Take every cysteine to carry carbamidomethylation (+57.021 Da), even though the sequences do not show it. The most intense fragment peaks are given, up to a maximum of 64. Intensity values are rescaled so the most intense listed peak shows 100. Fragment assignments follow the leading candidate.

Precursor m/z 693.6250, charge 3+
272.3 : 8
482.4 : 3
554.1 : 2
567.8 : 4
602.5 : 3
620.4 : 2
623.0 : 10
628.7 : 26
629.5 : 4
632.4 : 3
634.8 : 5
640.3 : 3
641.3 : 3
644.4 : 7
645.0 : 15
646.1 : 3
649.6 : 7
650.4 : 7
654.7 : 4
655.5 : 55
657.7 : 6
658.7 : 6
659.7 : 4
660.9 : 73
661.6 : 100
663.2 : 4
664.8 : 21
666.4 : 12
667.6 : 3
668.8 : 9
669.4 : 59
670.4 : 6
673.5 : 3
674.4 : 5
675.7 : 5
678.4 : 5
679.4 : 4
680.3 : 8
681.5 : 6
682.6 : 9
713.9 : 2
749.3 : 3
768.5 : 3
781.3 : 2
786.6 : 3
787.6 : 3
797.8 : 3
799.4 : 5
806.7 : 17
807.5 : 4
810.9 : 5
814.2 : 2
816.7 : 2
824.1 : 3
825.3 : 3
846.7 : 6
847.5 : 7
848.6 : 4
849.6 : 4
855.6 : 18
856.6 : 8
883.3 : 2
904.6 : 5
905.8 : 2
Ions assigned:
  272.3 y(2) +PR
  883.3 b(7)
  680.3 y(6)-H3PO4
  847.5 y(7)-H3PO4
  602.5 b(10)-H3PO4^2
  666.4 b(11)-H3PO4^2
  855.6 b(14)-H3PO4^2
  660.9 precursor-H3PO4^3
  848.6 y(7)-H3PO4 13C
Putative IDs:
1. IRPDTYHNHS[+79.9663]QPNS[+79.9663]PR 0.90
2. IRPDT[+79.9663]YHNHSQPNS[+79.9663]PR 0.05
The peaks do not settle the modification site.
PTMs: phosphorylation on S10 and phosphorylation on S14 | Theoretical neutral mass: 2077.8521 Da | Matched intensity: 21% | Cleavages seen: 2 of 15 | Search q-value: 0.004 | Order not shown by the fragments: I1-H7, N8-S14, P15-R16

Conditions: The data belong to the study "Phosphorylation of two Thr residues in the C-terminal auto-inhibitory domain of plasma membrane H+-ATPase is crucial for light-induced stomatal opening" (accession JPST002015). Sampled organism(s): Arabidopsis thaliana. Experimental condition: material: guard cell protoplasts; extract: phosphopeptides (HAMMOC enrichment). Proteins were digested with trypsin. Instrument = LTQ Orbitrap. Fragment m/z values are accurate only to about 0.5.